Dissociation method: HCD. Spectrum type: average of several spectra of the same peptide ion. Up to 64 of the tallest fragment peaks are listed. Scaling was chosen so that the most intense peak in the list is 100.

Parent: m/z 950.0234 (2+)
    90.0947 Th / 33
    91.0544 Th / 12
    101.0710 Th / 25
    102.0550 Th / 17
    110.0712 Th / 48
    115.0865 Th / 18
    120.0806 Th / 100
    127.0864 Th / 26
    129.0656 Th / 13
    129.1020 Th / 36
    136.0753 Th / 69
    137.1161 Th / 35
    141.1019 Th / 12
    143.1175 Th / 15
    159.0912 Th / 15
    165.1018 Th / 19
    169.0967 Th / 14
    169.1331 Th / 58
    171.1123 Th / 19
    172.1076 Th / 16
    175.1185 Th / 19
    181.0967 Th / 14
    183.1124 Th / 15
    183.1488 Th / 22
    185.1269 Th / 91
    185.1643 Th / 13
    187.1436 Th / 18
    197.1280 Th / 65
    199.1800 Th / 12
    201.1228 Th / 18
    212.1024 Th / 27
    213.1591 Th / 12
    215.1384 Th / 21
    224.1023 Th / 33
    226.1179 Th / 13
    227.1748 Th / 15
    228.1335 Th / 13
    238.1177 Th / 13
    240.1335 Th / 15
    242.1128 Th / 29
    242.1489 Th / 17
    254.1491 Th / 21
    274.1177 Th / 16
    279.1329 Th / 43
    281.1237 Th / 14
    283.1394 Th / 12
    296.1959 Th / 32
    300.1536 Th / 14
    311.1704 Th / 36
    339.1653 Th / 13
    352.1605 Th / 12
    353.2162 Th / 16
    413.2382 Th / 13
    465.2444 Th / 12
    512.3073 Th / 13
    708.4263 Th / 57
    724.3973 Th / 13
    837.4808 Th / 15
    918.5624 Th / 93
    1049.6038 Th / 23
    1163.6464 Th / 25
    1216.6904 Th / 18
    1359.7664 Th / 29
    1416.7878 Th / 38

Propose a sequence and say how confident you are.
AGPGSLGPVNMPIPVVIDR(+10)
Match confidence: firm

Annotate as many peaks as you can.
m/z 185.1269: y1 +R(+10)
m/z 300.1536: y2 +D
m/z 413.2382: y3 +I
m/z 512.3073: y4 +V
m/z 708.4263: y6 +PV
m/z 918.5624: y8 +PI
m/z 1049.6038: y9 +M
m/z 1163.6464: y10 +N
m/z 1359.7664: y12 +PV
m/z 1416.7878: y13 +G
m/z 129.0656: b2 +AG
m/z 226.1179: b3 +P
m/z 283.1394: b4 +G
m/z 352.1605: b5-H2O
m/z 465.2444: b6-H2O
m/z 101.0710: a2
m/z 212.1024: int GPG
m/z 224.1023: int PGS-H2O
m/z 242.1128: int PGS
m/z 254.1491: int GPV
m/z 296.1959: int PVV
m/z 311.1704: int PVN